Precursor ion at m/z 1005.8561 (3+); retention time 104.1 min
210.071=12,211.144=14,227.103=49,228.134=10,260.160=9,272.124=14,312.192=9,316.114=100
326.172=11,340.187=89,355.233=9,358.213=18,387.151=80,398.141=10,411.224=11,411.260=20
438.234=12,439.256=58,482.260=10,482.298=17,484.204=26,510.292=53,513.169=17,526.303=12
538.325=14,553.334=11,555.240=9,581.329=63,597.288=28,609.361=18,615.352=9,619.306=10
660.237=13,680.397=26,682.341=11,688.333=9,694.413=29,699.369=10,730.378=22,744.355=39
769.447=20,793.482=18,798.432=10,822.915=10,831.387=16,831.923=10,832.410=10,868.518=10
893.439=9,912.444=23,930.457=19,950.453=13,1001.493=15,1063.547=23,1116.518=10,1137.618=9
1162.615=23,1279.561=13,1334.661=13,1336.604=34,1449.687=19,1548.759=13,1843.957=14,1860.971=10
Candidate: DAEAPIFSVADYGLVGDLNTVVPELVAALG
How sure: 99%
Molecular formula: C137H215N31O45; Theoretical neutral mass: 3014.5488 Da; Error: -0.8 ppm; Matched intensity: 59%; Backbone bonds with an ion: 15 of 29; Species: Cupriavidus necator; Observed mass: 3014.546 Da
Interpreted peaks: y3 at 260.160, y8 at 769.447, y9 at 868.518, b3 at 316.114, b4 at 387.151, b5 at 484.204, b6 at 597.288, b7 at 744.355, b8 at 831.387, b9 at 930.457, b10 at 1001.493, b11 at 1116.518, b13 at 1336.604, b14 at 1449.687, b15 at 1548.759, b9-H2O at 912.444, int AEA at 272.124, int VPE at 326.172, int PEL at 340.187, int LVAA at 355.233, int PIF at 358.213, int EAPI at 411.224, int VPEL at 439.256, int PELVA at 510.292, int PELVAA at 581.329, int PIFSVA at 615.352

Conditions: The sample was sourced from Cupriavidus necator H16. Experimental condition: strain: H16 (DSM 428); genome: GCA_000009285.2; material: whole cells; setting: chemostat steady state; medium: minimal medium, ammonium limitation (fructose carbon source); dilution rate: 0.20 per hour. Proteolysis was carried out with trypsin. Run on Q Exactive HF, fragmented with HCD.